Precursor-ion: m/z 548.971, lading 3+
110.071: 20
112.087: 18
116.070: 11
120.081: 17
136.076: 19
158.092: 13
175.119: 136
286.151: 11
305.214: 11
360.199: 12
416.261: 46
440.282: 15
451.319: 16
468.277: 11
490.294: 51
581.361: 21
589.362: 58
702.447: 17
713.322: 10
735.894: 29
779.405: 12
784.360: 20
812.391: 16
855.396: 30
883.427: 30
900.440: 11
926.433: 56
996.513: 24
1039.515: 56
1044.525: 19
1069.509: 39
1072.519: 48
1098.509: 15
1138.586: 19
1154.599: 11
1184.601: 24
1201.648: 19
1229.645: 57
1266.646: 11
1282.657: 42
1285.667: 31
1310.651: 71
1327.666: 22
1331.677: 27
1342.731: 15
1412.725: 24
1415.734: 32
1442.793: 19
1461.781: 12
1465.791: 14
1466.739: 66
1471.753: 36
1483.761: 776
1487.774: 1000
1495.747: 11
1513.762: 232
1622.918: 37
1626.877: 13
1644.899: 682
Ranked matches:
1. [TMTpro]-GQVLAAAYELQR with a sodium ion in place of a proton (+21.982 Da); the site is not settled: 0.40
Neutral mass: 1643.891 Da
Matched peaks: {"y1 +R": 175.119, "y3 +LQ": 416.261, "b2 +[TMTpro]-GQ": 490.294, "b3 +V": 589.362, "b4 +L": 702.447, "b9": 1229.645, "b10 +L": 1342.731, "y1-NH3": 158.092, "y2-NH3": 286.151, "y5-NH3": 713.322, "y6-NH3": 784.360, "y7-NH3": 855.396, "y8-NH3": 926.433, "y9-NH3": 1039.515, "y10-NH3": 1138.586, "y11-NH3": 1266.646, "a9": 1201.648, "p": 1644.899, "imm R-NH3": 112.087, "imm Y": 136.076, "intact tag": 305.214}

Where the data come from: Taxonomy: Rattus norvegicus. Conditions of this sample: material: hippocampus; time: aged (70 weeks old at start); tmt mix: ethanol gavage and water gavage rats; fraction: 17. Digestion was done with trypsin. MS instrument: Q Exactive HF.